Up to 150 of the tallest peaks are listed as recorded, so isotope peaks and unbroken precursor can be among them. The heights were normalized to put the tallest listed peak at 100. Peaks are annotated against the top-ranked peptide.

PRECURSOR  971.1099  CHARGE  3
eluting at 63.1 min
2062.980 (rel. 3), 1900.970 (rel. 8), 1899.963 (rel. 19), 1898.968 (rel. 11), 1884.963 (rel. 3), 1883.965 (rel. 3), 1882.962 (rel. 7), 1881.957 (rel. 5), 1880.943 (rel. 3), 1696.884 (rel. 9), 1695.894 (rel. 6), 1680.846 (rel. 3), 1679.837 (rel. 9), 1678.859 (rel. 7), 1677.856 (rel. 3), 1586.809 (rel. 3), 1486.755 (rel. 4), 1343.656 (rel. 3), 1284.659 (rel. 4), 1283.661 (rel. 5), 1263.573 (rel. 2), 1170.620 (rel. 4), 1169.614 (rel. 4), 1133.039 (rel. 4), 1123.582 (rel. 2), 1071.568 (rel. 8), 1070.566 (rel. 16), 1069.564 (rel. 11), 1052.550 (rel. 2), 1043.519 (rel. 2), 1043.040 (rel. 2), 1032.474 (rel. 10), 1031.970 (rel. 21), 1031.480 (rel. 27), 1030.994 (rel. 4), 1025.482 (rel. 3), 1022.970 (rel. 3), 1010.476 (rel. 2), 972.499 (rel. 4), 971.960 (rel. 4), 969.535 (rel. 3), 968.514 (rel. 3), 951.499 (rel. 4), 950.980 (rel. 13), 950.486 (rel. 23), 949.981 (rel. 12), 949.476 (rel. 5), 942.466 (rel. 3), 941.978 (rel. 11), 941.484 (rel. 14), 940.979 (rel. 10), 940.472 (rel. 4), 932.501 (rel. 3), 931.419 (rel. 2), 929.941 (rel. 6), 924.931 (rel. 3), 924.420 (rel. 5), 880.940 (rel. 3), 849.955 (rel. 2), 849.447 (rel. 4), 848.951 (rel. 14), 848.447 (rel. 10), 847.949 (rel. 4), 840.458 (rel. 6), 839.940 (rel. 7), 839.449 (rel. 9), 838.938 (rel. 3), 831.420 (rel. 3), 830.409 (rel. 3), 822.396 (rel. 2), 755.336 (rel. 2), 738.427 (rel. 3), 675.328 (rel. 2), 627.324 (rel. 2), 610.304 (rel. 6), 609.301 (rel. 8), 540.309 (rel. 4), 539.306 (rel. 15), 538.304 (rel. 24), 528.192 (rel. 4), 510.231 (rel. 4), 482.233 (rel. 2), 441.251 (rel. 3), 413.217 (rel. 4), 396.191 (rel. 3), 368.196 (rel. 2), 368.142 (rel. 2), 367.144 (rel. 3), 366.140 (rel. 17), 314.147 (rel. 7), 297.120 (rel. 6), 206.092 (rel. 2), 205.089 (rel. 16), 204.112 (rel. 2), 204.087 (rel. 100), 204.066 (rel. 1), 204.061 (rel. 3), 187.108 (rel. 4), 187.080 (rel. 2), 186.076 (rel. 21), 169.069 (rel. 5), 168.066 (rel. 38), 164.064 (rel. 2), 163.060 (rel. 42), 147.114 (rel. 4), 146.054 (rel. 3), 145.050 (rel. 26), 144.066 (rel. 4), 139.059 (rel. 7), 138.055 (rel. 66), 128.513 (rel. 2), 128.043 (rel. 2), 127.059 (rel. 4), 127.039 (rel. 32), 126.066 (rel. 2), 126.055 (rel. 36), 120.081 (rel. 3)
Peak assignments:
y1 +K	147.114
y3 +FF	441.251
y4 +P	538.304
y6 +SL	738.427
y8 +ET	968.514
y9 +T	1069.564
b3 +QGQ	314.147
b4 +V	413.217
y9-NH3	1052.550
b3-NH3	297.120
b4-NH3	396.191
b5-NH3	510.231
b6-NH3	609.301
ox HexNAc fragment	138.055
ox HexNAc fragment	144.066
ox HexNAc-2H2O	168.066
ox HexNAc-H2O	186.076
ox HexNAc	204.087
ox HexHexNAc	366.140
ox Hex2HexNAc	528.192
Y0++	847.949
Y1++	949.476
immonium F	120.081
ox HexNAc fragment isotope	139.059
ox HexNAc-2H2O isotope	169.069
ox HexNAc-H2O isotope	187.080
ox HexNAc isotope	205.089
ox HexNAc 2nd isotope	206.092
ox HexHexNAc isotope	367.144
y4 isotope	539.306
y4 2nd isotope	540.309
b6-NH3 isotope	610.304
Candidate peptides:
  QGQVN[Glycan:HexNAc2Hex5]VTETSLPFFK 0.90
Modified residues: an N-glycan of composition HexNAc2Hex5 on N5
Chemical formula: C123H195N21O59
Calculated mass: 2910.2904 Da
Precursor mass error: +6.0 ppm
Bonds covered: 8 of 14
Protein's organism: Aspergillus oryzae

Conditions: Organisms in this study: Lathyrus oleraceus and Aspergillus oryzae RIB40. Conditions of this sample: material: aqueous extract of colonized pea; time: 7 days; medium: whole yellow pea (solid-state fermentation). Proteolysis: trypsin. Analysis was carried out on Orbitrap Exploris 480.